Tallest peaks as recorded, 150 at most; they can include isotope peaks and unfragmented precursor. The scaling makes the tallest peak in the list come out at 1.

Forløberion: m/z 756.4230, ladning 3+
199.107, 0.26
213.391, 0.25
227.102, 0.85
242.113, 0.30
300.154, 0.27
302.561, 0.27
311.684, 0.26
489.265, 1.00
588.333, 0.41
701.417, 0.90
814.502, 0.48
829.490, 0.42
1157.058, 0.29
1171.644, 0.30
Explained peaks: y5+ 489.265, y6+ +V 588.333, y7+ +L 701.417, y8+ +I 814.502, b3-H2O+ 242.113, internal PE-CO 199.107, internal PE 227.102, internal VEA 300.154
Interpretation: ATSIVEAVPEVAGQTILVN(deam)GVAK
Match confidence: low
Other contenders: -
Measured neutral mass: 2266.247 Da

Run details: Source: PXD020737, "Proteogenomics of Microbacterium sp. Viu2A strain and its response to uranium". The sample analysed here came from Microbacterium sp. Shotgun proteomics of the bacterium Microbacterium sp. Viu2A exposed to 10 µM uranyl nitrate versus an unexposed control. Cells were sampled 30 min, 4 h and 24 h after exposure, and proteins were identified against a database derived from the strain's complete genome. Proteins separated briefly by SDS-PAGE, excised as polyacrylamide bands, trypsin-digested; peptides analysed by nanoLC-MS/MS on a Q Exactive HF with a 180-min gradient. The sample was digested using trypsin. Instrument = Q Exactive HF.